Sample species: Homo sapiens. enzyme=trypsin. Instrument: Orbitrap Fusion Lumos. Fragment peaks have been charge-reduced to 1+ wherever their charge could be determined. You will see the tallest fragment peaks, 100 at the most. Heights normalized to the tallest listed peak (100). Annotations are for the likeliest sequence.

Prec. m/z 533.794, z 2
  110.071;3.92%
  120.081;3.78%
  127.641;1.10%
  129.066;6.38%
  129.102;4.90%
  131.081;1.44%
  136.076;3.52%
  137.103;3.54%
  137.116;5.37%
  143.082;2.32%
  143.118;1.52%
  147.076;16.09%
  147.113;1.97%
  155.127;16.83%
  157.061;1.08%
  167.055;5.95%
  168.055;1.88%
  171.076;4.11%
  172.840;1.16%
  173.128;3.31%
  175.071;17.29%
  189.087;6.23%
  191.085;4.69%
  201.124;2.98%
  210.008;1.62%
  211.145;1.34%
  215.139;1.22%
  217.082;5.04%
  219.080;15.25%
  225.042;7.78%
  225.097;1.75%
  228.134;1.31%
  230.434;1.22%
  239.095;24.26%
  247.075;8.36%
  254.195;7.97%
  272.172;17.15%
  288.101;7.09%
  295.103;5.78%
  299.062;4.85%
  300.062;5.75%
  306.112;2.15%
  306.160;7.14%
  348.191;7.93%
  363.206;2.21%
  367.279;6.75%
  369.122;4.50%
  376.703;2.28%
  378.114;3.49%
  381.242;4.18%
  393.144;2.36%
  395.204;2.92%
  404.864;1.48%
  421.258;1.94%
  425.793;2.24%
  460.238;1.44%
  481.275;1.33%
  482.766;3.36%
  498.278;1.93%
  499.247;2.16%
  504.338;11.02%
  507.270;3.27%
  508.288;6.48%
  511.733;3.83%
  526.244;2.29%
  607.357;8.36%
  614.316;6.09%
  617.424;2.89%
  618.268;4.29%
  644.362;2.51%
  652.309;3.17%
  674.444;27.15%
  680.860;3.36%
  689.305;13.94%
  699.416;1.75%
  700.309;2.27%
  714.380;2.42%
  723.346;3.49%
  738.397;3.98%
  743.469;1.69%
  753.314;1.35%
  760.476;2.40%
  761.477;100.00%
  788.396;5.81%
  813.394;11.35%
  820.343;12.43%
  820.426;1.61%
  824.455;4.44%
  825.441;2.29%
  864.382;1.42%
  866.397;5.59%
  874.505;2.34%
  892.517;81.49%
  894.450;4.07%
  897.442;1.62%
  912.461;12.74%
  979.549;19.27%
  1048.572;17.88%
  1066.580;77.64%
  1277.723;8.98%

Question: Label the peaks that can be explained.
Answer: {"y1 +K[Label:13C(6)15N(2)]": 155.13, "y2 +V": 254.20, "y3 +L": 367.28, "y4 +H": 504.34, "y5 +L": 617.42, "y6 +G": 674.44, "y7 +S": 761.48, "y7 2+": 381.24, "y8 +M": 892.52, "y9 +S": 979.55, "b2 +SS": 175.07, "b3 +M": 306.11, "b4 +S": 393.14, "b7 +GLH": 700.31, "b8 +L": 813.39, "b9 +V": 912.46, "y1-H2O": 137.12, "y7-H2O": 743.47, "y8-H2O": 874.51, "y9-H2O 2+": 481.28, "b2-H2O": 157.06, "b3-H2O": 288.10, "b9-H2O": 894.45, "a2": 147.08, "precursor": 1066.58, "int SM-CO": 191.09, "int SM": 219.08, "int SGLH": 395.20, "int GLHL": 421.26, "immonium H": 110.07}

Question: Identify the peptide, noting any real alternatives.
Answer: SSMSGLHLVK[Label:13C(6)15N(2)], 0.99